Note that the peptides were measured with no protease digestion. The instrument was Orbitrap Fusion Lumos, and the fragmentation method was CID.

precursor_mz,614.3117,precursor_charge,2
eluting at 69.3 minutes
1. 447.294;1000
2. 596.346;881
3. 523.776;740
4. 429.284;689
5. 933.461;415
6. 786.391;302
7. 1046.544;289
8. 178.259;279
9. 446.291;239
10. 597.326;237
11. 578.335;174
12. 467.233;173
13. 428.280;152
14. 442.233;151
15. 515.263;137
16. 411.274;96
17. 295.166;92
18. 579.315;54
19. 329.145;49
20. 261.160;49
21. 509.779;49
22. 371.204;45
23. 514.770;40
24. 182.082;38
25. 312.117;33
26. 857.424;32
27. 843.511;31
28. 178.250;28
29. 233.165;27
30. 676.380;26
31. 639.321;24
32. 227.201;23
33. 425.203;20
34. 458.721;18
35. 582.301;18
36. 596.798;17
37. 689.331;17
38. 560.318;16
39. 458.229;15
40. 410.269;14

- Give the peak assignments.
  m/z 182.082: y1 +Y
m/z 295.166: y2 +L
m/z 442.233: y3 +F
m/z 857.424: y7
m/z 371.204: b3 +RVD
m/z 582.301: b5 +PN
m/z 639.321: b6 +G
m/z 786.391: b7 +F
m/z 933.461: b8 +F
m/z 467.233: b8++
m/z 1046.544: b9 +L
m/z 523.776: b9++
m/z 458.229: b8-H2O++
m/z 458.721: b8-NH3++
m/z 514.770: b9-H2O++
m/z 515.263: b9-NH3++

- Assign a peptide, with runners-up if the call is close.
  1. RVDPNGFFLY (confidence 99%)

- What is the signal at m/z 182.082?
  The ion observed at m/z 182.082 is y1. It represents the last residue (Y), charge 1+.

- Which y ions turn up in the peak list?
  y1, y2, y3 and y7.